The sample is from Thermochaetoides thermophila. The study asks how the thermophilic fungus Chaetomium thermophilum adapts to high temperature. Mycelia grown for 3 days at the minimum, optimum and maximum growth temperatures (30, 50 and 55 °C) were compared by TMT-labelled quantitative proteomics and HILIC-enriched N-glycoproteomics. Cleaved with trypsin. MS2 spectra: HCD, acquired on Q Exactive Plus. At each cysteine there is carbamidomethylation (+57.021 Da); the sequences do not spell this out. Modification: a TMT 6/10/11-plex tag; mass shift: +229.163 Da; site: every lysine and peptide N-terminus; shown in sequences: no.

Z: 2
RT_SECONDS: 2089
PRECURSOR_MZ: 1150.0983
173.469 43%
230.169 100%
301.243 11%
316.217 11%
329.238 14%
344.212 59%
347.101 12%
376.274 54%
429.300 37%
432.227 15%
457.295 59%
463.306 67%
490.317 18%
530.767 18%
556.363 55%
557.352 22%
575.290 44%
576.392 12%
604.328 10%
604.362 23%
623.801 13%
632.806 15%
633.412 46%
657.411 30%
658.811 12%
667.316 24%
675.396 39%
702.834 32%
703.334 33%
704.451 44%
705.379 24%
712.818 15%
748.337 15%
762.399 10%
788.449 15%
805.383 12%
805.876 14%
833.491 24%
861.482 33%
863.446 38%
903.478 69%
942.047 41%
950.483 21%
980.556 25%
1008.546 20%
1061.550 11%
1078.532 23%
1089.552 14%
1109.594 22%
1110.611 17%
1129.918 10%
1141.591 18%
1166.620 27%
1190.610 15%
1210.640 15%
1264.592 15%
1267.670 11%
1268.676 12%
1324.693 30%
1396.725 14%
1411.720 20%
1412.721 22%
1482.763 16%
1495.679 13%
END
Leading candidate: NIVTMDWTTFWANNK
Probability: 99%
Mods: only the fixed ones
Molecular formula: C100[13C]8H161N23[15N]2O28S
Theoretical neutral mass: 2298.1873 Da
Matched intensity: 43%
Cleavages seen: 14 of 14
Residues whose order the peaks leave open: none
Ion assignments: 230.169 [cleaved tag]; 316.217 [a1]; 344.212 [b1]; 376.274 [y1]; 429.300 [a2]; 457.295 [b2]; 490.317 [y2]; 556.363 [b3]; 604.362 [y3]; 657.411 [b4]; 675.396 [y4]; 788.449 [b5]; 861.482 [y5]; 903.478 [b6]; 1008.546 [y6]; 1089.552 [b7]; 1109.594 [y7]; 1141.591 [prec-NH3^2+]; 1190.610 [b8]; 1210.640 [y8]; 1396.725 [y9]